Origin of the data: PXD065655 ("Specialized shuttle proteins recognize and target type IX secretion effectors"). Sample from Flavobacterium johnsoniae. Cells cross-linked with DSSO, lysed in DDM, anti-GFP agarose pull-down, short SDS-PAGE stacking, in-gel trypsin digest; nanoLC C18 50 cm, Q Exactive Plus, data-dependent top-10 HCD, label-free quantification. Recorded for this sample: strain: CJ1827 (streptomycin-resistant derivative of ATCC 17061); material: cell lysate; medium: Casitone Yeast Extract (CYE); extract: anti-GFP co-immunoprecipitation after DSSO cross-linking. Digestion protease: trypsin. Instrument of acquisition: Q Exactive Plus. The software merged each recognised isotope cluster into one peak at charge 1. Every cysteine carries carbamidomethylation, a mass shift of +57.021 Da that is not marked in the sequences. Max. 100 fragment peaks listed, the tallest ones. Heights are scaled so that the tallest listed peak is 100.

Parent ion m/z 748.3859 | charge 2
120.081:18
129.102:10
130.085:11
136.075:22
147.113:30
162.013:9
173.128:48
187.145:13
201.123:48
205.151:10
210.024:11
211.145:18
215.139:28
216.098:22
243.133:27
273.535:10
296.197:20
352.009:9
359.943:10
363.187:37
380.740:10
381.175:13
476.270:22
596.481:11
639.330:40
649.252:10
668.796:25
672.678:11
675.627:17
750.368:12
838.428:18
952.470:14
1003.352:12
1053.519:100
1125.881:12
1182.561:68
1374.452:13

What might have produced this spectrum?
1. ISIETNAQYISEK, probability 0.99

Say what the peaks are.
129.102 = y1-H2O+ | 130.085 = y1-NH3+ | 136.075 = imm(Y) | 147.113 = y1+ | 173.128 = a2+ | 201.123 = b2+ | 215.139 = internal IE-CO | 216.098 = internal TN | 243.133 = internal IE | 296.197 = b3-H2O+ | 363.187 = y3+ | 476.270 = y4+ | 639.330 = y5+ | 750.368 = y6-NH3+ | 838.428 = y7+ | 952.470 = y8+ | 1053.519 = y9+ | 1182.561 = y10+

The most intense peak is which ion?
The peak at m/z 1053.519 is the ion y9+, which here means the last 9 residues (TNAQYISEK), charge 1+.